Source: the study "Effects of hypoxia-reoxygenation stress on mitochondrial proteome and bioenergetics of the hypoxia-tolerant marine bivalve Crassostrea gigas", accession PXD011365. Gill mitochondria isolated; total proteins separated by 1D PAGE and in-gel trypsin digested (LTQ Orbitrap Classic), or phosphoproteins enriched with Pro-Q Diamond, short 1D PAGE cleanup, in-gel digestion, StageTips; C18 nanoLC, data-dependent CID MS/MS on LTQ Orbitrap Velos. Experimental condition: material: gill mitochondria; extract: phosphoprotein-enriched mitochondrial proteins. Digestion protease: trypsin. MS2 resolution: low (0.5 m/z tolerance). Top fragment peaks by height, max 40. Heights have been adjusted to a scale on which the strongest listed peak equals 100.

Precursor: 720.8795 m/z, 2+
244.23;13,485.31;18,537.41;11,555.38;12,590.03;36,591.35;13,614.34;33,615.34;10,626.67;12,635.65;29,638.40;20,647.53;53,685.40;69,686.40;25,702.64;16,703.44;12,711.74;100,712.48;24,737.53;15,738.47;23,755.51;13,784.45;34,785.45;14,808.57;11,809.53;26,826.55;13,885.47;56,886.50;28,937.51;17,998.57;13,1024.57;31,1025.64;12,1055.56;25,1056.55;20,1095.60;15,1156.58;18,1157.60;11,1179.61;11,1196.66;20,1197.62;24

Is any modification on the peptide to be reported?
Modifications to report: none.

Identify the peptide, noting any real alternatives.
FPTASQAFSFLPK (confidence 0.99)

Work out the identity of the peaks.
y2 244.23, y5 591.35, y6 738.47, y7 809.53, y9 1024.57, y10 1095.60, y11 1196.66, y12²⁺ 647.53, b11 1197.62, y11-H2O²⁺ 590.03, y12-H2O²⁺ 638.40, b6-H2O 614.34, b7-H2O 685.40, y8 or b9 937.51, b11-H2O or y11-NH3 1179.61, prec-H2O²⁺ 711.74, b7-H2O iso1 686.40, y9 iso1 1025.64